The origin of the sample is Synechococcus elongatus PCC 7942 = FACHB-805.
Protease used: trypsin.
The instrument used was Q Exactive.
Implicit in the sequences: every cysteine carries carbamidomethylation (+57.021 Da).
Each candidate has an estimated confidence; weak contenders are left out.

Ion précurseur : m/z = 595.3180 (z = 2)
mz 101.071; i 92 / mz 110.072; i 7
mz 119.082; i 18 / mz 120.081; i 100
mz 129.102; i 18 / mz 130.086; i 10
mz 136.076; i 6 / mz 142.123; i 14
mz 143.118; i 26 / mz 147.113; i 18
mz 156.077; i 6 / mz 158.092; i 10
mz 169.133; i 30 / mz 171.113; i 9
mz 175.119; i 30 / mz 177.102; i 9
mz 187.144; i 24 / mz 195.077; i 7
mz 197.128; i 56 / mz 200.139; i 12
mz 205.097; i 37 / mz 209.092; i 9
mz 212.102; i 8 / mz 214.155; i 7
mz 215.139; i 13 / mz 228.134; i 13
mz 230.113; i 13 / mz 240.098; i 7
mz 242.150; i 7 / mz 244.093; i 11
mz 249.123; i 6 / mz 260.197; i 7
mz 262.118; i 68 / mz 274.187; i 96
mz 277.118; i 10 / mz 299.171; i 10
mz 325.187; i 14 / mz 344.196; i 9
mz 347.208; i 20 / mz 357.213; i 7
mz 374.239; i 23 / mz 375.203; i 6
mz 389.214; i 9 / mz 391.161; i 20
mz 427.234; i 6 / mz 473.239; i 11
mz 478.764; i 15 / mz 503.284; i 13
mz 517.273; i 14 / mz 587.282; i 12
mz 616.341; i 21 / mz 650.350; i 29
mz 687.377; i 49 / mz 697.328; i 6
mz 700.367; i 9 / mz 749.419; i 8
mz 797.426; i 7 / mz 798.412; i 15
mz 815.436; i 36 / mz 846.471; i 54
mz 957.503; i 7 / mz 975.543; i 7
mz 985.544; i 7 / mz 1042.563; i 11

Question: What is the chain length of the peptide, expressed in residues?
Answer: 11 residues in total.

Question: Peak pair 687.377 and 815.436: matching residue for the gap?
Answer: The two peaks differ by 128.059; this matches glutamine (Q), residue mass 128.059.

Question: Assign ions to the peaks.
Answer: imm(Q) 101.071, imm(F) 120.081, int(GL-CO) 143.118, y1-NH3+ 158.092, int(GL) 171.113, y1+ 175.119, a2+ 177.102, int(VQ-CO) 200.139, b2+ 205.097, int(LQ-CO) 214.155, int(VQ) 228.134, int(LQ) 242.150, int(QD) 244.093, b3+ 262.118, y2+ 274.187, int(GLQ) 299.171, y6++ 344.196, a4+ 347.208, b4+ 375.203, y3+ 389.214, y4+ 517.273, y5+ 616.341, y6+ 687.377, y7-H2O+ 797.426, y7-NH3+ 798.412, y7+ 815.436, y9+ 985.544, y10+ 1042.563

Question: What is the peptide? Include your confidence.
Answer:
1. FGGLQAVQDVR | 0.99